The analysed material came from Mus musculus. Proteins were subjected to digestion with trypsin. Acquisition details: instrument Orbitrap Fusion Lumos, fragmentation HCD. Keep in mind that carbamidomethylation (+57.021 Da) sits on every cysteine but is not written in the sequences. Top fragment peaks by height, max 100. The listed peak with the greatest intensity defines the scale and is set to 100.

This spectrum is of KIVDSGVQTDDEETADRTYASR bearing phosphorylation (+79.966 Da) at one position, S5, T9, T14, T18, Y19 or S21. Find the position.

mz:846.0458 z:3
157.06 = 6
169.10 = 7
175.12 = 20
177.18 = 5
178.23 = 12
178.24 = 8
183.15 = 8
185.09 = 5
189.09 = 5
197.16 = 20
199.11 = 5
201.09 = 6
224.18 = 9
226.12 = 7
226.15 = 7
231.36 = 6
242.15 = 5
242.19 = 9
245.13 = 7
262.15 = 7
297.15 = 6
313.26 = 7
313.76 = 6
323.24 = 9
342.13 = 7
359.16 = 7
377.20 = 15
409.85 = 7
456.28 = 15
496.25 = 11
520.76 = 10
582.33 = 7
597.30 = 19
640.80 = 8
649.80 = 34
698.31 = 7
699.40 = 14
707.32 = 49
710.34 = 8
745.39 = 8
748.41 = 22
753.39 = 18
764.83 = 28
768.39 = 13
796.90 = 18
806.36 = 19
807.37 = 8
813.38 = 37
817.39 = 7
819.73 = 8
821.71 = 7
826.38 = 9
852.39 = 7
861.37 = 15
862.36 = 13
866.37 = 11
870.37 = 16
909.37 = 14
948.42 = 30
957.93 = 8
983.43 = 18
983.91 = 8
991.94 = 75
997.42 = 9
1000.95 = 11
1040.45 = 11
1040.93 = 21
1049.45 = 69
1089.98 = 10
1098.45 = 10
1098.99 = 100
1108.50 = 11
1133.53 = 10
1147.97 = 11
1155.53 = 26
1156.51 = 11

The modification is placed on T9, which gives KIVDSGVQT[Phospho]DDEETADRTYASR. Supporting ion data: b7+ at 699.40 and y17++ at 997.42. Fit: T9, not S5. The evidence from y11++ at 649.80, y12++ at 707.32 and y13++ at 764.83 fits T9 and not T14. What is seen for y11++ at 649.80, y12++ at 707.32 and y13++ at 764.83 fits T9 and does not fit T18.

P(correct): 0.99
Peaks accounted for: 175.12 [y1+]; 224.18 [b2-H2O+]; 242.19 [b2+]; 245.13 [y2-NH3+]; 262.15 [y2+]; 313.26 [a3+]; 323.24 [b3-H2O+]; 359.16 [int VDSG]; 377.20 [y6++]; 456.28 [b4+]; 496.25 [y4+]; 520.76 [y9++]; 582.33 [b6-H2O+]; 597.30 [y5+]; 640.80 [y11-H2O++]; 649.80 [y11++]; 698.31 [y12-H2O++]; 699.40 [b7+]; 707.32 [y12++]; 753.39 [y6+]; 764.83 [y13++]; 806.36 [y14-H3PO4++]; 813.38 [parent-H3PO4+++]; 870.37 [y15-H3PO4++]; 948.42 [y17-H3PO4++]; 991.94 [y18-H3PO4++]; 997.42 [y17++]; 1040.93 [y18++]; 1049.45 [y19-H3PO4++]; 1098.45 [y19++]; 1098.99 [y20-H3PO4++]; 1147.97 [y20++]; 1155.53 [y21-H3PO4++]